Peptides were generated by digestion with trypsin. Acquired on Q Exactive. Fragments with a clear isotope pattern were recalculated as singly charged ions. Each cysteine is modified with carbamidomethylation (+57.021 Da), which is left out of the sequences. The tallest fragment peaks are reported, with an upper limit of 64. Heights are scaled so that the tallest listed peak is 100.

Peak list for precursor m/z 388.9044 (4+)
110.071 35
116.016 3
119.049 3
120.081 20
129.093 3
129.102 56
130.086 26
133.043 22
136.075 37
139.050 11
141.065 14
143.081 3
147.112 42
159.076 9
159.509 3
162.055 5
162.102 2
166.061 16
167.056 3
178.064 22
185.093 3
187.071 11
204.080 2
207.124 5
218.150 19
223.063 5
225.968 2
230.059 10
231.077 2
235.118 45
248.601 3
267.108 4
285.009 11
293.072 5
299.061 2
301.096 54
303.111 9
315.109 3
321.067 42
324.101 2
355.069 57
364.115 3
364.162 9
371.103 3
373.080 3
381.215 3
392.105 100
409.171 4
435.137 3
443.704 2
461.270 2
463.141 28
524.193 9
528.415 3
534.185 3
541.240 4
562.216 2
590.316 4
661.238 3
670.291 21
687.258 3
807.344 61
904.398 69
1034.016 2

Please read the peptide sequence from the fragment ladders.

Given a precursor m/z of 388.9044 and a charge of 4+, the neutral mass equals 1551.588 Da.

With water plus a proton (19.018) as the starting point, the y ladder from the C-terminus reads:
y1 147.112: +128.094 = K
y2 218.150: +71.038 = A
y3 381.215: +163.065 = Y
y4 541.240: +160.025 = C(+57.02)
y5 670.291: +129.051 = E
y6 807.344: +137.053 = H
y7 904.398: +97.054 = P
What is left from the last y ion to MH+: 648.20 = a gap (residues unknown)

Stepping through the b ions from the N-terminus, beginning from a proton (1.007):
b2 321.067: +320.060 = perhaps C(+57.02) + C(+57.02)
b3 392.105: +71.038 = A
b4 463.141: +71.036 = A
b5 534.185: +71.044 = A

Given the precursor mass, the b ion at 534.185 and the y ion at 904.398 break bonds that are 115.02 apart: D

From these steps alone: (320.060 Da)AAADPHECYAK.

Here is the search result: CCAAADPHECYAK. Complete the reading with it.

320.060 = C[+57.0215]C[+57.0215] (calculated 320.061)
Peptide mass: 1551.590 Da (calculated).

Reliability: 0.99
What each peak is: imm H 110.07 | y1-18 129.10 | y1-17 130.09 | a1 133.04 | imm Y 136.08 | internal AA 143.08 | y1 147.11 | internal AD-28 159.08 | internal AD 187.07 | internal PH-28 207.12 | y2 218.15 | internal PH 235.12 | internal HE 267.11 | a2 293.07 | internal CAA 303.11 | b2 321.07 | internal CY 324.10 | a3 364.12 | y9^3+ 364.16 | y3 381.22 | b3 392.11 | b4 463.14 | internal PHEC 524.19 | b5 534.19 | y4 541.24 | y5 670.29 | internal PHECY 687.26 | y6 807.34 | y7 904.40